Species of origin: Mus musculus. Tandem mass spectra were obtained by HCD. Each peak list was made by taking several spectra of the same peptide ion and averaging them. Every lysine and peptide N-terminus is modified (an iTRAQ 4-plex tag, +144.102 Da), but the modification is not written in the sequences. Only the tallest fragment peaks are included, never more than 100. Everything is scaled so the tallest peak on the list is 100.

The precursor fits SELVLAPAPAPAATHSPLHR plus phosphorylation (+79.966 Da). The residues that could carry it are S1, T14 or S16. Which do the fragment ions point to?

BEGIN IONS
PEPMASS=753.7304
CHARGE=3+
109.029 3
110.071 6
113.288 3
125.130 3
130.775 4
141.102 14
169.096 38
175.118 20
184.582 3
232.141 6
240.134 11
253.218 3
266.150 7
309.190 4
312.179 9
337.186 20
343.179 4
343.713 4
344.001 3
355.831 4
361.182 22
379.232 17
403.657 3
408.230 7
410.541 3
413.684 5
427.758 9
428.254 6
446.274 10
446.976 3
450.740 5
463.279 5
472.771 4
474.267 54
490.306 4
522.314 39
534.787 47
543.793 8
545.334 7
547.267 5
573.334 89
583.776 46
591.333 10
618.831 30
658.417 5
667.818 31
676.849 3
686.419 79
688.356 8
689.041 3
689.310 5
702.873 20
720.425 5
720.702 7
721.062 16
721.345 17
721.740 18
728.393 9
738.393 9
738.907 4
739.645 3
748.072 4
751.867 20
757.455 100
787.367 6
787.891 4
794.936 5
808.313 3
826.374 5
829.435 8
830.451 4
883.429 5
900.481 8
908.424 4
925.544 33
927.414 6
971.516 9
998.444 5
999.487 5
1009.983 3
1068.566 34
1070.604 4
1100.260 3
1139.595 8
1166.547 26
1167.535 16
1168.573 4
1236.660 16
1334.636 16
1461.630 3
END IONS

With the modification on S16 there is a fit to y(6)²⁺ at 413.684, y(5) at 689.310 and y(6) at 826.374; with it on T14 there is not. The assignment to S16 agrees with b(4) at 573.334, b(5) at 686.419 and b(6) at 757.455, while the assignment to S1 does not. The modification is assigned to S16: SELVLAPAPAPAATHS[Phospho]PLHR.

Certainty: confident
Interpreted peaks:
110.071	H immonium
141.102	int(AP-CO)
169.096	int(AP)
175.118	y(1)
232.141	b(1)
240.134	int(APA)
266.150	int(PAP)
312.179	y(2)
337.186	int(APAP)
343.179	b(2)-H2O
361.182	b(2)
408.230	y(3)-NH3
413.684	y(6)²⁺
446.274	a(3)
450.740	y(8)-H3PO4²⁺
474.267	b(3)
522.314	y(4)
534.787	y(10)-H3PO4²⁺
545.334	a(4)
573.334	b(4)
583.776	y(10)²⁺
591.333	y(5)-H3PO4
618.831	y(12)-H3PO4²⁺
658.417	a(5)
667.818	y(12)²⁺
686.419	b(5)
689.310	y(5)
702.873	y(14)-H3PO4²⁺
721.062	prec-H3PO4³⁺
728.393	y(6)-H3PO4
738.393	y(15)-H3PO4²⁺
738.907	y(15)-H3PO4²⁺ M+1
751.867	y(14)²⁺
757.455	b(6)
794.936	y(16)-H3PO4²⁺
826.374	y(6)
829.435	y(7)-H3PO4
830.451	y(7)-H3PO4 M+1
900.481	y(8)-H3PO4
925.544	b(8)
927.414	y(7)
971.516	y(9)-H3PO4
998.444	y(8)
1068.566	y(10)-H3PO4
1139.595	y(11)-H3PO4
1166.547	y(10)
1167.535	y(10) M+1
1236.660	y(12)-H3PO4
1334.636	y(12)